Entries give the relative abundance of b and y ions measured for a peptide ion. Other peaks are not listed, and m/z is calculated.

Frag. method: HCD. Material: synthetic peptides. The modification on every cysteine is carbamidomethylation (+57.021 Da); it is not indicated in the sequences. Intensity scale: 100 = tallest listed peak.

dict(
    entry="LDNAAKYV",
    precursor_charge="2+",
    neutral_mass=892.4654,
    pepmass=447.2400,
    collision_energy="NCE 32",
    peak_list=[(118.0863, 45, "y(1)"), (229.1183, 100, "b(2)"), (281.1496, 51, "y(2)"), (343.1612, 31, "b(3)"), (409.2445, 90, "y(3)"), (414.1983, 16, "b(4)"), (480.2816, 48, "y(4)"), (485.2354, 10, "b(5)"), (551.3188, 21, "y(5)"), (665.3617, 37, "y(6)"), (776.3937, 13, "b(7)"), (780.3887, 49, "y(7)")]
)

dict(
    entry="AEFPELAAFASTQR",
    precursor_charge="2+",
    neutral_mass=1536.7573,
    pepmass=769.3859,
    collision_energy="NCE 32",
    peak_list=[(175.1190, 10, "y(1)"), (201.0870, 49, "b(2)"), (303.1775, 3, "y(2)"), (348.1554, 9, "b(3)"), (404.2252, 6, "y(3)"), (445.2082, 3, "b(4)"), (491.2572, 20, "y(4)"), (562.2944, 34, "y(5)"), (574.2507, 3, "b(5)"), (595.8118, 36, "y(11)++"), (669.3461, 13, "y(12)++"), (687.3348, 4, "b(6)"), (709.3628, 55, "y(6)"), (758.3719, 2, "b(7)"), (780.3999, 81, "y(7)"), (829.4091, 2, "b(8)"), (851.4370, 100, "y(8)"), (964.5211, 61, "y(9)"), (1093.5636, 34, "y(10)"), (1190.6165, 94, "y(11)"), (1337.6848, 8, "y(12)")]
)

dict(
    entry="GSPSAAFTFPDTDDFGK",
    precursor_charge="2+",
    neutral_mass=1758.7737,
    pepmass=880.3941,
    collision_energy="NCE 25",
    peak_list=[(147.1128, 3, "y(1)"), (204.1343, 7, "y(2)"), (329.1456, 6, "b(4)"), (351.2027, 10, "y(3)"), (400.1827, 15, "b(5)"), (466.2296, 7, "y(4)"), (471.2198, 25, "b(6)"), (581.2566, 3, "y(5)"), (618.2882, 19, "b(7)"), (682.3043, 10, "y(6)"), (719.3359, 10, "b(8)"), (797.3312, 5, "y(7)"), (808.3674, 61, "y(15)++"), (866.4043, 12, "b(9)"), (894.3840, 100, "y(8)"), (1041.4524, 49, "y(9)"), (1078.4840, 3, "b(11)"), (1142.5000, 59, "y(10)"), (1179.5317, 2, "b(12)"), (1289.5685, 53, "y(11)"), (1360.6056, 33, "y(12)"), (1431.6427, 6, "y(13)"), (1518.6747, 4, "y(14)")]
)

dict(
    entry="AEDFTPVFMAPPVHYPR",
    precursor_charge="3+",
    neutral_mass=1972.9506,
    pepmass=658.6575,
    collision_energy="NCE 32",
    peak_list=[(175.1190, 3, "y(1)"), (201.0870, 37, "b(2)"), (272.1717, 9, "y(2)"), (286.6506, 3, "y(4)++"), (316.1139, 39, "b(3)"), (384.7112, 4, "y(6)++"), (433.2376, 45, "y(7)++"), (435.2350, 7, "y(3)"), (463.1823, 3, "b(4)"), (468.7561, 6, "y(8)++"), (534.2764, 2, "y(9)++"), (564.2300, 6, "b(5)"), (572.2939, 10, "y(4)"), (607.8106, 11, "y(10)++"), (657.3448, 2, "y(11)++"), (671.3624, 2, "y(5)"), (705.8712, 16, "y(12)++"), (756.3950, 5, "y(13)++"), (760.3512, 1, "b(7)"), (768.4152, 16, "y(6)"), (865.4679, 100, "y(7)"), (887.4427, 2, "y(15)++"), (907.4196, 1, "b(8)"), (936.5050, 28, "y(8)"), (1067.5455, 17, "y(9)"), (1214.6139, 19, "y(10)"), (1313.6824, 3, "y(11)"), (1410.7351, 4, "y(12)")]
)

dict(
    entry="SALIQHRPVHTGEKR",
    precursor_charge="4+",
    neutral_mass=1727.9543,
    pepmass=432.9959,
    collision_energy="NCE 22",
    peak_list=[(159.0764, 14, "b(2)"), (175.1190, 1, "y(1)"), (272.1605, 3, "b(3)"), (295.6665, 3, "y(5)++"), (303.2139, 2, "y(2)"), (406.2268, 3, "y(10)+++"), (433.2423, 59, "b(12)+++"), (448.9130, 7, "y(11)+++"), (462.2565, 1, "y(8)++"), (486.6077, 35, "y(12)+++"), (518.9548, 6, "b(14)+++"), (524.3024, 100, "y(13)+++"), (547.9814, 16, "y(14)+++"), (570.3253, 1, "b(10)++"), (590.3256, 1, "y(5)"), (608.8365, 4, "y(10)++"), (672.8658, 6, "y(11)++")]
)

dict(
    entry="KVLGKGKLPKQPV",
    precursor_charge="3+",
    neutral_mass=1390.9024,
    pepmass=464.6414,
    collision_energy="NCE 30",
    peak_list=[(118.0863, 6, "y(1)"), (215.1390, 100, "y(2)"), (228.1707, 5, "b(2)"), (284.6763, 7, "y(5)++"), (341.2547, 3, "b(3)"), (343.1976, 3, "y(3)"), (356.2474, 4, "b(7)++"), (412.7895, 17, "b(8)++"), (433.7766, 2, "y(8)++"), (461.3158, 2, "b(9)++"), (525.3633, 18, "b(10)++"), (568.3453, 23, "y(5)"), (582.8768, 26, "y(11)++"), (589.3926, 32, "b(11)++"), (632.4110, 17, "y(12)++"), (681.4294, 4, "y(6)"), (711.4875, 3, "b(7)"), (824.5717, 5, "b(8)"), (866.5458, 2, "y(8)")]
)